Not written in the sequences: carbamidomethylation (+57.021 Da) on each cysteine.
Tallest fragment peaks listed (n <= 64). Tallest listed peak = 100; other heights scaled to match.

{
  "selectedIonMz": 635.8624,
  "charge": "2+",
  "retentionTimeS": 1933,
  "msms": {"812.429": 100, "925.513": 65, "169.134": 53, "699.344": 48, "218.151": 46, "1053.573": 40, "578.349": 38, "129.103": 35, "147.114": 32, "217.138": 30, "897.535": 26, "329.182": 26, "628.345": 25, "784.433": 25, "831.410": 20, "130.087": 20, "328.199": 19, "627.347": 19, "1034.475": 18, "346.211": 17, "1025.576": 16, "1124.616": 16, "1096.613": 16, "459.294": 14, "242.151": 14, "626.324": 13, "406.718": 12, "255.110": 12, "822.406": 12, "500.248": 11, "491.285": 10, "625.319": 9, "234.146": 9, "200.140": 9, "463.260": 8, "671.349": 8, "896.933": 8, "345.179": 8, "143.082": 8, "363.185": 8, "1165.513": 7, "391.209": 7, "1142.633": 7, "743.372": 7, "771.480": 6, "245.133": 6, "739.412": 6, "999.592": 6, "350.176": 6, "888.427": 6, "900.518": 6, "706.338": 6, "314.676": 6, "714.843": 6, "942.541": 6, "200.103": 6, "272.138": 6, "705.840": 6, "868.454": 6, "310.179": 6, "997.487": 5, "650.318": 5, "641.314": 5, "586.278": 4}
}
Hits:
1. N(+0.98)RVEAGALLQAK (prob. 99%)
Mods: deamidation on N1 | Mass error: +4.8 ppm | Matched intensity: 66% | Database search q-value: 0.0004 | Protein match: Phakinin (BFSP2, Q13515) | Location: 286-297 | Species: Homo sapiens | Measured neutral mass: 1269.710 Da | Stretches of unproven order: A5-A7
Fragment matches:
y1	147.114
y2	218.151
y3	346.211
y4	459.294
y8	771.480
y9	900.518
y10	999.592
y11^2+	578.349
b2	272.138
b4	500.248
b7	699.344
b7^2+	350.176
b8	812.429
b8^2+	406.718
b9	925.513
b9^2+	463.260
b10	1053.573
b11	1124.616
y1-H2O	129.103
y1-NH3	130.087
y2-H2O	200.140
y3-H2O	328.199
y3-NH3	329.182
b2-NH3	255.110
a7	671.349
a8	784.433
a10	1025.576
a11	1096.613
precursor-NH3^2+	627.347
internal-QA	200.103
internal-LQ	242.151

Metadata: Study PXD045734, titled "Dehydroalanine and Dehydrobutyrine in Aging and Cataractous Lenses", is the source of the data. Organism: Homo sapiens. The sample: material: lens fiber cells; extract: urea-insoluble fraction; lens region: outer nucleus. The enzyme used for digestion was trypsin. The instrument was Q Exactive, and the fragmentation method was HCD.